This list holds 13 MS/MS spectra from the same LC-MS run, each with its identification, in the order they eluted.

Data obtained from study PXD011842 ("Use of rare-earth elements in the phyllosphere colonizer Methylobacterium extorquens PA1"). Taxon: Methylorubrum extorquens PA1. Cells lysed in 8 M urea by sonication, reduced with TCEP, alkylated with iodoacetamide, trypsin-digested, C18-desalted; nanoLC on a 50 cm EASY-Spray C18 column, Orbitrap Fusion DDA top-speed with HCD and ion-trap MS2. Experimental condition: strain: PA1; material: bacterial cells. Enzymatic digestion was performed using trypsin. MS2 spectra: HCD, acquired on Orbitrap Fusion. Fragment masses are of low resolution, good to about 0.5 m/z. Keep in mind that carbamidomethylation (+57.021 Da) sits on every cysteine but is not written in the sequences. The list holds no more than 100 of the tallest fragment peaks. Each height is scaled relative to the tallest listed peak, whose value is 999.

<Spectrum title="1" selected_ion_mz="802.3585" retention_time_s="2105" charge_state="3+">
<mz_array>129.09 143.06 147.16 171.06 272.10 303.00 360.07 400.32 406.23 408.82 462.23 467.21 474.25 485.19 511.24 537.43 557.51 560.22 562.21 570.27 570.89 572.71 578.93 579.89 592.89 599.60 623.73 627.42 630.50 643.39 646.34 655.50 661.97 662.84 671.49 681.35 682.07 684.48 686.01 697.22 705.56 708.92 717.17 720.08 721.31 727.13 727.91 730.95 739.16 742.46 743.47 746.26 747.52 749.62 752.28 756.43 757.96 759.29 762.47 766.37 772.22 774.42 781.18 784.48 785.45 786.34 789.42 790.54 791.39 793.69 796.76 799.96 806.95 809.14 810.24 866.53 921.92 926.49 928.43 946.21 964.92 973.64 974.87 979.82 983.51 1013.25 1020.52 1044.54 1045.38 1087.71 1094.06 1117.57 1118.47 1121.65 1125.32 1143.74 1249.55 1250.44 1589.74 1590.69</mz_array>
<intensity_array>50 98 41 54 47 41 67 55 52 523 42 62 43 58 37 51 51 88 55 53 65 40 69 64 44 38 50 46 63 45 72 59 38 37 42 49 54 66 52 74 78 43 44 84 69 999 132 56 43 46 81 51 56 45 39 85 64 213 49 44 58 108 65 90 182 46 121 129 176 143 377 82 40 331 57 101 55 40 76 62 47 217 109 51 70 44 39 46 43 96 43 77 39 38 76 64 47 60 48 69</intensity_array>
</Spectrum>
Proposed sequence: (-17.03)-QDYRQDFGQQPQDGRENQGR
Certainty: fairly confident, 90%
Formula: C98H145N35O37 | Theoretical neutral mass: 2404.0541 Da | Explained intensity: 37% | Backbone bonds with an ion: 10 of 19
Marked peaks:
360.07 → y3
408.82 → y7 2+
474.25 → y4
578.93 → y10 2+
727.13 → y18 3+
759.29 → y6
789.42 → b6
796.76 → prec-H2O 3+
799.96 → y14-H2O 2+
809.14 → y14 2+
866.53 → y15 2+
1087.71 → b18 2+
1121.65 → b9
1249.55 → b10
1589.74 → b13

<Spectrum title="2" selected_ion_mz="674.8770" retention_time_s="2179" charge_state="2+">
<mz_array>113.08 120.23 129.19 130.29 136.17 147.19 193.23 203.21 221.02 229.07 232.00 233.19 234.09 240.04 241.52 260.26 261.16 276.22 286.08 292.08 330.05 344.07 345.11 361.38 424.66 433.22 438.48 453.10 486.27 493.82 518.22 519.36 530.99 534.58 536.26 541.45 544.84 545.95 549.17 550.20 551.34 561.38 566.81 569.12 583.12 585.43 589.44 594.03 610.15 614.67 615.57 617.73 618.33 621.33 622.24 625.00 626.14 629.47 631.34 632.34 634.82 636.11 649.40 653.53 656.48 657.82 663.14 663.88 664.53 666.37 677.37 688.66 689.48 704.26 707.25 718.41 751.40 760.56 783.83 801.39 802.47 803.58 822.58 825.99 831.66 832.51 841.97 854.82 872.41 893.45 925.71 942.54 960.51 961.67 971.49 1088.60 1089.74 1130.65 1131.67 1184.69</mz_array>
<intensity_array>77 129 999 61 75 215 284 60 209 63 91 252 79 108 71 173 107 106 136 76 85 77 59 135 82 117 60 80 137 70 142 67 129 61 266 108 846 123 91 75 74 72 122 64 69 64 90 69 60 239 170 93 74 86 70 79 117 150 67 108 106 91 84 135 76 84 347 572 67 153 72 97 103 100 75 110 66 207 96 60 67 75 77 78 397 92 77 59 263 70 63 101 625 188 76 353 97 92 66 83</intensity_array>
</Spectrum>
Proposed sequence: LFKEAEGNVTLK
Certainty: confident, 99%
Formula: C61H101N15O19 | Theoretical neutral mass: 1347.7398 Da | Explained intensity: 41% | Backbone bonds with an ion: 7 of 11 | Source protein: Large ribosomal subunit assembly factor BipA (typA, A0A1S1P7R4)
Marked peaks:
120.23 → F immonium
129.19 → y1-H2O
147.19 → y1
233.19 → a2
260.26 → y2
361.38 → y3 or a3
518.22 → b4
544.84 → y10 2+
561.38 → a5
589.44 → b5
631.34 → y6
718.41 → b6
760.56 → y7
831.66 → y8
832.51 → y8 isotope
872.41 → b8-NH3
942.54 → y9-H2O
960.51 → y9
961.67 → y9 isotope
971.49 → b9-NH3
1088.60 → y10
1184.69 → b11-H2O

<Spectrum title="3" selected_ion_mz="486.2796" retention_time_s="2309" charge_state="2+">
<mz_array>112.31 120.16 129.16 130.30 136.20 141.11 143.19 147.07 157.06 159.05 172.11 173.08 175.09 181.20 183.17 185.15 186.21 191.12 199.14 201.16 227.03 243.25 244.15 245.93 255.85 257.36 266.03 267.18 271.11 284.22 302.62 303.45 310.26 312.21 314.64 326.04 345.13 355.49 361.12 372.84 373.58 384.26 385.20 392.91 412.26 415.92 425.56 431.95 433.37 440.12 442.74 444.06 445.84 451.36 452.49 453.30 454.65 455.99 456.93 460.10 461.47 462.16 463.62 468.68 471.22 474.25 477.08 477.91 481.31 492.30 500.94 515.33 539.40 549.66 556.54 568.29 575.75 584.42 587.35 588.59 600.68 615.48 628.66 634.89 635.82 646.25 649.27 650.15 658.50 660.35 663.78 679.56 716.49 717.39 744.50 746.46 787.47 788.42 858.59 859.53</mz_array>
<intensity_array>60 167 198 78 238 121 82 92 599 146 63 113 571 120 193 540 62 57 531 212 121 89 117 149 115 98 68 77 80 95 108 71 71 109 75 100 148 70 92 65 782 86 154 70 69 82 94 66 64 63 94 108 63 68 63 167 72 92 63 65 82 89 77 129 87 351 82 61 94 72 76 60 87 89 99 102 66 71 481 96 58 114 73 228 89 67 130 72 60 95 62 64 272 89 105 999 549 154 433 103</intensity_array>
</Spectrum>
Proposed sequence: IAAEIEVAR
Certainty: confident, 99%
Formula: C42H74N12O14 | Theoretical neutral mass: 970.5447 Da | Explained intensity: 30% | Backbone bonds with an ion: 7 of 8 | Source protein: DUF2268 domain-containing protein (BK022_14240, A0A1S1P4D5)
Marked peaks:
157.06 → a2 or y1-H2O
175.09 → y1
185.15 → b2
345.13 → y3
385.20 → b4
474.25 → y4
587.35 → y5
716.49 → y6
717.39 → y6 isotope
787.47 → y7
788.42 → y7 isotope
858.59 → y8
859.53 → y8 isotope

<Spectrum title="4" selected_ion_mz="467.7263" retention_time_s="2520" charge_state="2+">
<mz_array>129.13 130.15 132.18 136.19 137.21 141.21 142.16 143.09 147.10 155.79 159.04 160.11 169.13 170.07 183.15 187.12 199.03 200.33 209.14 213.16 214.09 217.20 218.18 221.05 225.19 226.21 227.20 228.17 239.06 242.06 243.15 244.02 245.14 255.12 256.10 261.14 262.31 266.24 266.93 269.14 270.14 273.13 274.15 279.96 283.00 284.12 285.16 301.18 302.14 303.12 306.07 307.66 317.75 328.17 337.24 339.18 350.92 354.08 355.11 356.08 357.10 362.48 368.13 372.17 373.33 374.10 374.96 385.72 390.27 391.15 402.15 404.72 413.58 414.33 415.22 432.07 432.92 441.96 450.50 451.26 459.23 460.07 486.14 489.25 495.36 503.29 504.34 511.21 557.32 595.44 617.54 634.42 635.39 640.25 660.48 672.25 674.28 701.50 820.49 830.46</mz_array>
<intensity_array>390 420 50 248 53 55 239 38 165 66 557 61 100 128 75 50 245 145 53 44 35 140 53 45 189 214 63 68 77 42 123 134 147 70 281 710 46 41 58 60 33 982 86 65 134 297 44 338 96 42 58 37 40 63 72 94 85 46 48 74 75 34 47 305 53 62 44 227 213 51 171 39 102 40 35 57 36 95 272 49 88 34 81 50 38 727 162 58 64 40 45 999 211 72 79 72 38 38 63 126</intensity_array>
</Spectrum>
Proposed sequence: NWMLENK
Certainty: confident, 99%
Formula: C41H63N11O12S | Theoretical neutral mass: 933.4378 Da | Explained intensity: 50% | Backbone bonds with an ion: 6 of 6 | Source protein: Ketol-acid reductoisomerase (NADP(+)) (ilvC, A9VZF3)
Marked peaks:
129.13 → y1-H2O
130.15 → y1-NH3
147.10 → y1
159.04 → W immonium
243.15 → y2-H2O
261.14 → y2
273.13 → a2
284.12 → b2-NH3
301.18 → b2
372.17 → y3-H2O
373.33 → y3-H2O isotope
390.27 → y3
391.15 → y3 isotope
503.29 → y4
504.34 → y4 isotope
634.42 → y5
635.39 → y5 isotope
674.28 → b5
820.49 → y6

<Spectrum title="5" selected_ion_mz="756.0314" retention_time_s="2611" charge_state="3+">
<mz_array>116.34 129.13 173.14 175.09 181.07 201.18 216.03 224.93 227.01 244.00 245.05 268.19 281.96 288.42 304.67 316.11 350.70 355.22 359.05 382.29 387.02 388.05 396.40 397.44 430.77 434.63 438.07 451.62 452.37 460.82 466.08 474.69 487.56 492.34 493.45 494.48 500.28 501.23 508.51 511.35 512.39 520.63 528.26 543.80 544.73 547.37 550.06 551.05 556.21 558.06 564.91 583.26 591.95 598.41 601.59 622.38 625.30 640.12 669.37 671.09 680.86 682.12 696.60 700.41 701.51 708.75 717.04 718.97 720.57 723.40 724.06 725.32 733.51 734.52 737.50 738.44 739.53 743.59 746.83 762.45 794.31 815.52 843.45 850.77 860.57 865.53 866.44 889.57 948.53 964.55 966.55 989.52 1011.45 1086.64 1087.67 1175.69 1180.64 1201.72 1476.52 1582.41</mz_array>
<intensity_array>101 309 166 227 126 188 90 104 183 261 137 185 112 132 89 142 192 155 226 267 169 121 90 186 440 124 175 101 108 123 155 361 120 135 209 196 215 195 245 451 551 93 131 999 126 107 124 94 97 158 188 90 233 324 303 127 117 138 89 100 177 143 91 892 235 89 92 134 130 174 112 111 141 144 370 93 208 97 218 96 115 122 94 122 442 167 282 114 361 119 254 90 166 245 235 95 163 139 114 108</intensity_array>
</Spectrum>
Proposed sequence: TQAHPTTGATVDPECPVSLER
Certainty: confident, 98%
Formula: C94H152N28O35S | Theoretical neutral mass: 2265.0696 Da | Explained intensity: 31% | Backbone bonds with an ion: 10 of 20
Marked peaks:
175.09 → y1
268.19 → b5 2+
430.77 → y7 2+
474.69 → b10-H2O 2+
543.80 → y9 2+
601.59 → y10 2+
700.41 → y6
794.31 → b8
843.45 → y7-NH3
860.57 → y7
865.53 → b9
866.44 → y16 2+
948.53 → b10-H2O
966.55 → b10
989.52 → y8
1086.64 → y9
1180.64 → b12
1201.72 → y10

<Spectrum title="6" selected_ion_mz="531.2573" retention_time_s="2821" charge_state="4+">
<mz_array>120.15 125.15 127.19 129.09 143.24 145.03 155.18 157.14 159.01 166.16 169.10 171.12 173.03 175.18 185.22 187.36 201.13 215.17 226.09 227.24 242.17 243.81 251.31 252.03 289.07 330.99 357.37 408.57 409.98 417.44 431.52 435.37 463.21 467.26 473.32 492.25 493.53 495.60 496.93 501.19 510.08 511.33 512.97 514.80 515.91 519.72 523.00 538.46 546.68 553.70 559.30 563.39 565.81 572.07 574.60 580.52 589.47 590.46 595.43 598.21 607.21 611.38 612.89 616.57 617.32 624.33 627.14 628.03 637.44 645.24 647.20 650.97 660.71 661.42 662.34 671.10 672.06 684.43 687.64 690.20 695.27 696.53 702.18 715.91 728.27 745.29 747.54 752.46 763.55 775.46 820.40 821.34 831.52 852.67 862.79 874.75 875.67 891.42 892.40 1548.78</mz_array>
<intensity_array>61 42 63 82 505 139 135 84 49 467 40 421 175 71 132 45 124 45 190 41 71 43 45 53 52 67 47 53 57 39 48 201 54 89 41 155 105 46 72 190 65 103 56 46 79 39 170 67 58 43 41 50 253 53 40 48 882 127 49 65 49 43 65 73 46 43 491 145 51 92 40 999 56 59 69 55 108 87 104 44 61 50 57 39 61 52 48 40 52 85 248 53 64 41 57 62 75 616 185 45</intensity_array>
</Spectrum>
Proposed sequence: ATALAEFDRQWSGGEGDRR
Certainty: confident, 99%
Formula: C89H136N30O31 | Theoretical neutral mass: 2120.9988 Da | Explained intensity: 39% | Backbone bonds with an ion: 9 of 18 | Source protein: Carbamoyl phosphate synthase large chain (carB, A0AAX3WIG1)
Marked peaks:
120.15 → F immonium
145.03 → a2
155.18 → b2-H2O
157.14 → y1-H2O
159.01 → W immonium
166.16 → y2 2+
173.03 → b2
175.18 → y1
226.09 → b3-H2O
357.37 → b4
435.37 → y11 3+
501.19 → y9-H2O 2+
523.00 → y13 3+
589.47 → y15 3+
627.14 → y16 3+
645.24 → b11 2+
650.97 → y17 3+
684.43 → y18 3+

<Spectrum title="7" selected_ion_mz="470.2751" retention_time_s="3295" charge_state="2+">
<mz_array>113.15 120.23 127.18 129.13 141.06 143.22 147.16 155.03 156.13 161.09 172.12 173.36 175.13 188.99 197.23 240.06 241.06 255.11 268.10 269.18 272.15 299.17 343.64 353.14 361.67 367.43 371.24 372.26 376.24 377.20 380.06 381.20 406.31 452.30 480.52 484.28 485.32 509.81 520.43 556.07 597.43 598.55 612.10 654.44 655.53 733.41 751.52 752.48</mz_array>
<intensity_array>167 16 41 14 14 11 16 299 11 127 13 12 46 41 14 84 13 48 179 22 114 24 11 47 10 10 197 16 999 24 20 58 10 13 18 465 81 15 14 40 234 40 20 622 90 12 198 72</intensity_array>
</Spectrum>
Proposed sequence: GMPGIIVPR
Certainty: confident, 99%
Formula: C42H74N12O10S | Theoretical neutral mass: 938.5372 Da | Explained intensity: 78% | Backbone bonds with an ion: 7 of 8
Marked peaks:
161.09 → a2
175.13 → y1
188.99 → b2
255.11 → y2-NH3
268.10 → b3-H2O
272.15 → y2
299.17 → y5 2+
353.14 → y3-H2O
371.24 → y3
372.26 → y3 isotope
376.24 → y7 2+
484.28 → y4
485.32 → y4 isotope
597.43 → y5
598.55 → y5 isotope
654.44 → y6
655.53 → y6 isotope
751.52 → y7
752.48 → y7 isotope

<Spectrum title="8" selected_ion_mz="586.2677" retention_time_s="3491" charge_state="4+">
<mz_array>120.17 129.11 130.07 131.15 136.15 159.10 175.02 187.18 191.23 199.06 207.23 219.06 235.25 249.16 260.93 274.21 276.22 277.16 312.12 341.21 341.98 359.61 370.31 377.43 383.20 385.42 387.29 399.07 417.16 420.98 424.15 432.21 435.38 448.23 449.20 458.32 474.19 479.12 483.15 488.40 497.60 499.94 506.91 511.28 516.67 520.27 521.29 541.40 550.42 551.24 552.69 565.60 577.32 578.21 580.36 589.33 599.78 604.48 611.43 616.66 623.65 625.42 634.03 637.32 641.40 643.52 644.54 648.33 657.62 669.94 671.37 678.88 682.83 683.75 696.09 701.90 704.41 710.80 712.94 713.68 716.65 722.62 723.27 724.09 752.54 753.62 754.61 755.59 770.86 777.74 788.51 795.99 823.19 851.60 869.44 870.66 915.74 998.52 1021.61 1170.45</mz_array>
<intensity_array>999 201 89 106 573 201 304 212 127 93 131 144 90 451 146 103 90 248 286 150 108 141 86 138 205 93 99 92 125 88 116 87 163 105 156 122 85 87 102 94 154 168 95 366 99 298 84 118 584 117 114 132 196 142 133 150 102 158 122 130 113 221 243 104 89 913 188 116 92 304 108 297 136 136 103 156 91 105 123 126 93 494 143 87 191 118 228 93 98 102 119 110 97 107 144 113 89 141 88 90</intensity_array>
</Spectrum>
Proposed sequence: LYFAEGAFSADATEDAYHAHR
Certainty: confident, 99%
Formula: C105H144N28O34 | Theoretical neutral mass: 2341.0400 Da | Explained intensity: 39% | Backbone bonds with an ion: 14 of 20
Marked peaks:
120.17 → F immonium
136.15 → Y immonium
175.02 → y1
249.16 → a2
277.16 → b2
312.12 → y2
383.20 → y3
424.15 → b3
520.27 → y4
521.29 → y4 isotope
550.42 → y9 2+
643.52 → y11 2+
669.94 → y12-H2O 2+
678.88 → y12 2+
722.62 → y13 2+
795.99 → y14 2+
869.44 → y7
998.52 → y8
1170.45 → y10

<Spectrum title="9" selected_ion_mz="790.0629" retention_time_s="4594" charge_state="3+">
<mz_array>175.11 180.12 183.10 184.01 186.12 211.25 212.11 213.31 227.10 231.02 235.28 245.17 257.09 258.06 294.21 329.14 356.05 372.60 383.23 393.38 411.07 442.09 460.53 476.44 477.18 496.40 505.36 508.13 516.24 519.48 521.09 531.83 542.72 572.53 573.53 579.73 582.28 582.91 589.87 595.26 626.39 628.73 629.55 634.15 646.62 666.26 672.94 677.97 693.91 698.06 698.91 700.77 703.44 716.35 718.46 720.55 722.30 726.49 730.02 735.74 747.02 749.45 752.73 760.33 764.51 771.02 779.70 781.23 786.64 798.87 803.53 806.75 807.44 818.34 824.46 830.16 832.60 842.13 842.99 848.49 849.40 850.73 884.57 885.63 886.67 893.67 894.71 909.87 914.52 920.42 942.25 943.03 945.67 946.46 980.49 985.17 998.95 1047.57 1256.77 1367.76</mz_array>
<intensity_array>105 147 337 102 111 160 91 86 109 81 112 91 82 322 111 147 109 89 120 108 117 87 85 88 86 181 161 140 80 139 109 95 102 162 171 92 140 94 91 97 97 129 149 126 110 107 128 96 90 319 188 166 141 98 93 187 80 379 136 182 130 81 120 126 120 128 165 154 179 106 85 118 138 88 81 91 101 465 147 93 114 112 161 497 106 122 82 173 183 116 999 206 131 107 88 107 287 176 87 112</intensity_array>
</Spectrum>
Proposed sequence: SSTPILSPDTIAATESMAEKYR
Certainty: fairly confident, 90%
Formula: C101H166N26O37S | Theoretical neutral mass: 2367.1628 Da | Explained intensity: 21% | Backbone bonds with an ion: 7 of 21 | Source protein: L,D-transpeptidase family protein (KEC54_08040, A0A1P8QIM4)
Marked peaks:
175.11 → y1 or b2
258.06 → b3-H2O
595.26 → y4
628.73 → y11 2+ or y17 3+
666.26 → y5
786.64 → b16 2+
842.13 → y15 2+
884.57 → y7
885.63 → y16 2+
942.25 → y17 2+

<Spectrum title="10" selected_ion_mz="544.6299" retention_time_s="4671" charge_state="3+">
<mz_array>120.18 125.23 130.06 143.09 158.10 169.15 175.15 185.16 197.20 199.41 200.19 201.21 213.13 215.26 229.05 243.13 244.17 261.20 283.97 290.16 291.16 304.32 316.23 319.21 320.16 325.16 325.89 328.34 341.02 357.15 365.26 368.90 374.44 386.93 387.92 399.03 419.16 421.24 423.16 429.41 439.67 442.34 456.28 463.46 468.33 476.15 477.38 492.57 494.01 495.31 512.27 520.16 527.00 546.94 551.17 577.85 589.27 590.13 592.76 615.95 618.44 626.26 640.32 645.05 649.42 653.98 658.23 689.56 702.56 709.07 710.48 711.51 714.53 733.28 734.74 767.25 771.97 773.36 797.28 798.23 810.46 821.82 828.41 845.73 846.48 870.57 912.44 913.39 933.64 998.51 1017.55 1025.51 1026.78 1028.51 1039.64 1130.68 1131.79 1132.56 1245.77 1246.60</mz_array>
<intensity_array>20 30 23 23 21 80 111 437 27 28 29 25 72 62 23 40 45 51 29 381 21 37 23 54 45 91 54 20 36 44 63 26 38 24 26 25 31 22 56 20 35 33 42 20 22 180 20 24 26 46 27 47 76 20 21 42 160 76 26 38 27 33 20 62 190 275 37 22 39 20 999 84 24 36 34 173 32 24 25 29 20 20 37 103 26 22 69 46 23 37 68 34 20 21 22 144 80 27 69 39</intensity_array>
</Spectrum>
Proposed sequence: VILENLLRFEDDR
Certainty: confident, 99%
Formula: C72H118N20O23 | Theoretical neutral mass: 1630.8679 Da | Explained intensity: 44% | Backbone bonds with an ion: 6 of 12
Marked peaks:
120.18 → F immonium
175.15 → y1
185.16 → a2
213.13 → b2
290.16 → y2
476.15 → y7 2+ or b8 2+
589.27 → y9 2+
653.98 → y10 2+
710.48 → y11 2+
767.25 → y12 2+

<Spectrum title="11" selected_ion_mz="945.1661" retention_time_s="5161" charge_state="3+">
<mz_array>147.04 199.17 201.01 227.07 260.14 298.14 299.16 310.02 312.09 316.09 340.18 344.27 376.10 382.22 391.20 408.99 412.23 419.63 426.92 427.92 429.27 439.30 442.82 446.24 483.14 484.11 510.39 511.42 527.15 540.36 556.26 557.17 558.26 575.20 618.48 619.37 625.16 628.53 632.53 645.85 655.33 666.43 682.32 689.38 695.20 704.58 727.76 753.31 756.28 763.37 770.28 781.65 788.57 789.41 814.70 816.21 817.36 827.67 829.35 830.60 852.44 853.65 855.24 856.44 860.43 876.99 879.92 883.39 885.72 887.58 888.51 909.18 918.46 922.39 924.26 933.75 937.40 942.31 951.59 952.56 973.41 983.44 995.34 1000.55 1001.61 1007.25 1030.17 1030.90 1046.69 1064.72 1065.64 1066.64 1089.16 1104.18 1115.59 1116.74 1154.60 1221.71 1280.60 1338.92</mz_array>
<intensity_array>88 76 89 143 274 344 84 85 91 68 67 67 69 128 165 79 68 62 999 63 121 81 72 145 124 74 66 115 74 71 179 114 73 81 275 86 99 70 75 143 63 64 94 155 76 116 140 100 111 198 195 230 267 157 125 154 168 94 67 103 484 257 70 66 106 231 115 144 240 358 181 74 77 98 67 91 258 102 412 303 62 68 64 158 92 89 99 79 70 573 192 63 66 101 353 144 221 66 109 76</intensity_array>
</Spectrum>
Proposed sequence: IHTSAATVAVLPEAEEVDIVVNEADLK
Certainty: confident, 99%
Formula: C124H205N31O44 | Theoretical neutral mass: 2832.4757 Da | Explained intensity: 49% | Backbone bonds with an ion: 17 of 26 | Source protein: Peptide chain release factor 1 (prfA, A9W1A4)
Marked peaks:
147.04 → y1
260.14 → y2
391.20 → b8 2+
426.92 → b9 2+
429.27 → y4-NH3
439.30 → b4
446.24 → y4
510.39 → b5
575.20 → y5
645.85 → b13 2+
682.32 → b7
689.38 → y6
763.37 → b8-H2O or y14-H2O 2+
781.65 → b8
788.57 → y7
789.41 → y7 isotope
852.44 → b9
860.43 → b17 2+
885.72 → y16 2+
887.58 → y8
888.51 → y8 isotope
942.31 → y17 2+
951.59 → b10
952.56 → b10 isotope
1000.55 → y9
1001.61 → y9 isotope
1046.69 → b11-H2O
1064.72 → b11
1065.64 → b11 isotope
1115.59 → y10
1116.74 → y10 isotope

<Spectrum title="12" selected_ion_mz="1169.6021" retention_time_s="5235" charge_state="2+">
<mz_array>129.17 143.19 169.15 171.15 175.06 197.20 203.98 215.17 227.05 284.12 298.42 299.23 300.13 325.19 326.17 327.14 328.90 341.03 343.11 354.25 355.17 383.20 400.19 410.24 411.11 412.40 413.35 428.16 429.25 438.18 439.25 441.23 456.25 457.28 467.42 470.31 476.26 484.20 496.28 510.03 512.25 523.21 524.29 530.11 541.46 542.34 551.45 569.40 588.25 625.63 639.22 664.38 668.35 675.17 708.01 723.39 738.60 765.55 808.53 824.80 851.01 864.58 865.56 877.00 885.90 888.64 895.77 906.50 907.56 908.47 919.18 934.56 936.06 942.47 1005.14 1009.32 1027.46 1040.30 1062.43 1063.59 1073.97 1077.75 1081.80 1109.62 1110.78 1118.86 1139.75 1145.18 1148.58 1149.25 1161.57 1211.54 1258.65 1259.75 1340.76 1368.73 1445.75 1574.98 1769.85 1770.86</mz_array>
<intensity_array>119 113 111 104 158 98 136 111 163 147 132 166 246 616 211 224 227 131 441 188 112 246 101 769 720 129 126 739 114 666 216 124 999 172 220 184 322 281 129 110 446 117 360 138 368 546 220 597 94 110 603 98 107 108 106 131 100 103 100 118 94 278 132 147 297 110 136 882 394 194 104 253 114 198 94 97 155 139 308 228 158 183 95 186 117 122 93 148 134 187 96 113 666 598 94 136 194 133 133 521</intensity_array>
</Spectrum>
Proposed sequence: EGVGIIPVEGEPVGVPAVYGEDR
Certainty: confident, 99%
Formula: C104H164N26O35 | Theoretical neutral mass: 2337.1852 Da | Explained intensity: 40% | Backbone bonds with an ion: 11 of 22 | Source protein: Transaldolase (tal, A0AAX3WE21)
Marked peaks:
169.15 → b2-H2O
175.06 → y1
325.19 → b4-H2O
343.11 → b4
428.16 → a5
438.18 → b5-H2O
439.25 → b5-H2O isotope
456.25 → b5
457.28 → b5 isotope
476.26 → y4
551.45 → b6-H2O
569.40 → b6
639.22 → y5
765.55 → b8
906.50 → y8
907.56 → y8 isotope
1062.43 → y10
1063.59 → y10 isotope
1161.57 → y11
1258.65 → y12
1259.75 → y12 isotope
1769.85 → y17

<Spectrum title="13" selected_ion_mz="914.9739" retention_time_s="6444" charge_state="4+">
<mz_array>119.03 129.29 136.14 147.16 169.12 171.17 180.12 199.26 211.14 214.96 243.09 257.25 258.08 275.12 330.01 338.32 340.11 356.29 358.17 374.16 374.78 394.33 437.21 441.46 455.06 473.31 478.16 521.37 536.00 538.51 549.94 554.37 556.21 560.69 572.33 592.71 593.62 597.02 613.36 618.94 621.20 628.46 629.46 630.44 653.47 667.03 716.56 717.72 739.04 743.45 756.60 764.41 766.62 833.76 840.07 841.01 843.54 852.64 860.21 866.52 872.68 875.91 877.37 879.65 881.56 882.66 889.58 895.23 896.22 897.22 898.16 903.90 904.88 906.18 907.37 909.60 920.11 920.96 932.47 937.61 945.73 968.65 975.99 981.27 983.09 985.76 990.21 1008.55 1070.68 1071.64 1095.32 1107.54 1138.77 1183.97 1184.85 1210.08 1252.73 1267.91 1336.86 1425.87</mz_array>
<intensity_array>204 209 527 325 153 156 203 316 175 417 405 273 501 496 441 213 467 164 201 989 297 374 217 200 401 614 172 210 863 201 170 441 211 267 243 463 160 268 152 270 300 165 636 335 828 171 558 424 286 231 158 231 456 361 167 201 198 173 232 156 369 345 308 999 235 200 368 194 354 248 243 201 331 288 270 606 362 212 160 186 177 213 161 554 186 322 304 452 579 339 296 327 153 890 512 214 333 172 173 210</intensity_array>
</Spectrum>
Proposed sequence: VVLEKDEAGEILEPVEEVVIDVDEEYSGVVVQK
Certainty: confident, 99%
Formula: C162H262N36O59 | Theoretical neutral mass: 3655.8608 Da | Explained intensity: 37% | Backbone bonds with an ion: 18 of 32 | Source protein: Large ribosomal subunit assembly factor BipA (typA, A0A1S1P7R4)
Marked peaks:
136.14 → Y immonium
147.16 → y1
171.17 → a2
199.26 → b2
257.25 → y2-H2O
275.12 → y2
356.29 → y3-H2O
374.16 → y3
441.46 → b4
473.31 → y4
536.00 → b10 2+
554.37 → y5-H2O
572.33 → y5
592.71 → b11 2+
629.46 → y6
630.44 → y6 isotope
716.56 → y7
840.07 → y15 2+
866.52 → b8-H2O
875.91 → b16 2+
879.65 → y8
889.58 → y16 2+
990.21 → b18 2+
1008.55 → y9
1070.68 → b10
1071.64 → b10 isotope
1252.73 → y11
1425.87 → b13